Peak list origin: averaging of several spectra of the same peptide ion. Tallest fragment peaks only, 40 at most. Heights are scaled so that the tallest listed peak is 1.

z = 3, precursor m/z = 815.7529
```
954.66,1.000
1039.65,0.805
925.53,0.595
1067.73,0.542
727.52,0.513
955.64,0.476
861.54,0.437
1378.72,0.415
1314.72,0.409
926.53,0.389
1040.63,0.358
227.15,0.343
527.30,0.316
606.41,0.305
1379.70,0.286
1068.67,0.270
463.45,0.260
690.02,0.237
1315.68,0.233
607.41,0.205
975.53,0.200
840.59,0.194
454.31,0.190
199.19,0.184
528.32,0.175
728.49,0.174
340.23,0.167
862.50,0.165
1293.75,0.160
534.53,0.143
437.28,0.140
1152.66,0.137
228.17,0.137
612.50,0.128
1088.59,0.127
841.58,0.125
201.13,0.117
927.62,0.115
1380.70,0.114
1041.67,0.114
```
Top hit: TRLQIDINIPELNPEM[Oxidation]DVYR (good, 90%)
Formula: C106H173N29O35S | Explained intensity: 64% | Order not fixed by the main ion series: T1-I5, P10-E11, P14-D17, V18-R20
Annotated peaks: 437.28 -> y3 | 463.45 -> y7^2 | 534.53 -> b9^2 | 612.50 -> b5 | 690.02 -> y11^2 | 727.52 -> b6 | 728.49 -> b6 13C | 840.59 -> b7 | 841.58 -> b7 13C | 925.53 -> y7 | 926.53 -> y7 13C | 954.66 -> b8 | 955.64 -> b8 13C | 1039.65 -> y8 | 1040.63 -> y8 13C | 1067.73 -> b9 | 1068.67 -> b9 13C | 1152.66 -> y9 | 1293.75 -> b11 | 1378.72 -> y11 | 1379.70 -> y11 13C

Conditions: Sample species: Zea mays. Method used for fragmentation: HCD. Fragments were measured at unit resolution, so match them within 0.5 m/z.